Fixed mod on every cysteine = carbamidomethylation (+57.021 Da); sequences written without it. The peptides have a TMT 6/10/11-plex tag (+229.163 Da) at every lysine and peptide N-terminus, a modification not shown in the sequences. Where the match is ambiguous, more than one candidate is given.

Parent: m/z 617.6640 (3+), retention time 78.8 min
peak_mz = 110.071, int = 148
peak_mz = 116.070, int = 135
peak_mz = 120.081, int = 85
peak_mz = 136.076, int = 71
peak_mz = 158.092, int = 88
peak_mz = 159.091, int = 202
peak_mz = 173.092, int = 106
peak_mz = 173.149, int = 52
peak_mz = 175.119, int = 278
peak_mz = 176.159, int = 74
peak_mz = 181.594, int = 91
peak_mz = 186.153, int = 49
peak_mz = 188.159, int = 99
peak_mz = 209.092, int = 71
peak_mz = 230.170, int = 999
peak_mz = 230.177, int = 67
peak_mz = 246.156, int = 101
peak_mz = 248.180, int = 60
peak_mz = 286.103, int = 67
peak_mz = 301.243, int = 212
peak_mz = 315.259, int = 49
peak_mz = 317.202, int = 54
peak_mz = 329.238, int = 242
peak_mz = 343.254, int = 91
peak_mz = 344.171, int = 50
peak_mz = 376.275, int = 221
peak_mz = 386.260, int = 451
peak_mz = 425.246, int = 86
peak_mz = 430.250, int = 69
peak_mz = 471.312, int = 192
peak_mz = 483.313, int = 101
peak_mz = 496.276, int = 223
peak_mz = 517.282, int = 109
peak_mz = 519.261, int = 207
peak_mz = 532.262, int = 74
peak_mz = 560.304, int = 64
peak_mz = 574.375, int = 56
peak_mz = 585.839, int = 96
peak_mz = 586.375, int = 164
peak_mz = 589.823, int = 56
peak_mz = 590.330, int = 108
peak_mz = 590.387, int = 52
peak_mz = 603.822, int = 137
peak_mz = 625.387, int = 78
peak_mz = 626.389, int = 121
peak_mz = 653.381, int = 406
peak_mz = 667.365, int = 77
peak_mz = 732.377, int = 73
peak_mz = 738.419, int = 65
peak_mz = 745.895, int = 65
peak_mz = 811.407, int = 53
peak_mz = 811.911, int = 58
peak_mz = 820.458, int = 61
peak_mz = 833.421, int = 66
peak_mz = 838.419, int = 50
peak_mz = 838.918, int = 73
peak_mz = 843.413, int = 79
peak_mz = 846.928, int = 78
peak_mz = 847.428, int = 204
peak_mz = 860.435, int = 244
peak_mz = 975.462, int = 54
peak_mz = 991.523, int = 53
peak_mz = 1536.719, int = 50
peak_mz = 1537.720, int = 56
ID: SSDKDQSLGNWR (99%)
Mods: only the fixed ones
Elemental formula: C73[13C]8H129N21[15N]2O26
Matched intensity: 37%
Measured neutral mass: 1849.970 Da
Peptide ends: one end was not made by the enzyme
Order not shown by the fragments: S2-D3, G9-N10
Identified fragments: 158.092 is y1-NH3, 159.091 is W immonium, 175.119 is y1, 230.170 is whole tag, 317.202 is b1, 344.171 is y2-NH3, 430.250 is b4-NH3++, 496.276 is b5++, 519.261 is b3, 532.262 is y4, 560.304 is b6++, 603.822 is b7++, 732.377 is y6, 745.895 is b10++, 843.413 is y7-NH3, 860.435 is y7, 975.462 is y8

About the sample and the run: The material is from Sus scrofa domesticus. Sample conditions: material: lung tissue; tmt mix: control and hydrogen sulfide inhalation lung samples; fraction: fraction 4. Protein cleavage by trypsin. Instrument and fragmentation method: Orbitrap Fusion Lumos, HCD.